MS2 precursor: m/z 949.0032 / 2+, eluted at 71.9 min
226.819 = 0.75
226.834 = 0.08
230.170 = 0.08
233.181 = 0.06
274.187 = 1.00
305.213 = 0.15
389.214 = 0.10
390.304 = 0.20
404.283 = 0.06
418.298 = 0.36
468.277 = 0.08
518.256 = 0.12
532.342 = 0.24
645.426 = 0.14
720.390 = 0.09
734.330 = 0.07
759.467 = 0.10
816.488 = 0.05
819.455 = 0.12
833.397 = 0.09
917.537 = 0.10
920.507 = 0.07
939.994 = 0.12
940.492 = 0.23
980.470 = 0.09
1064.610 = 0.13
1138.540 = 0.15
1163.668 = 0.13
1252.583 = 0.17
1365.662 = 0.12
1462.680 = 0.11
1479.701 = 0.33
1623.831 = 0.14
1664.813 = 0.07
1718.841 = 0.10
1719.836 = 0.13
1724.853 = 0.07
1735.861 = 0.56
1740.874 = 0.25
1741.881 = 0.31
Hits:
#1 [TMTpro]-INLNGTFVSEEDVR	99%
Mods: a TMTpro tag on the N-terminus | Explained intensity: 61% | Bonds covered: 11 of 13 | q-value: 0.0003 | Neutral mass: 1895.992 Da | Residues whose order the peaks leave open: S9-E10, V13-R14
Assigned peaks:
274.19 → y2 +VR
389.21 → y3 +D
518.26 → y4 +E
734.33 → y6 +SE
833.40 → y7 +V
980.47 → y8 +F
1138.54 → y10 +GT
1252.58 → y11 +N
1365.66 → y12 +L
1479.70 → y13 +N
418.30 → b1 +[TMTpro]-I
532.34 → b2 +N
645.43 → b3 +L
759.47 → b4 +N
816.49 → b5 +G
917.54 → b6 +T
1064.61 → b7 +F
1163.67 → b8 +V
1623.83 → b12
1462.68 → y13-17
390.30 → a1
939.99 → precursor-18^2+
940.49 → precursor-17^2+
305.21 → whole tag

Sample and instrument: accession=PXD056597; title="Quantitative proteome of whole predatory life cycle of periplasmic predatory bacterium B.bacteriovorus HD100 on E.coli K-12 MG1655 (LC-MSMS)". Sample organism: Bdellovibrio bacteriovorus HD100. The sample: strain: HD100 and K-12 MG1655; material: cell pellet; genotype: wild type; medium: Ca/HEPES buffer. Cleavage enzyme: trypsin. The mass spectrometer was Orbitrap Fusion Lumos.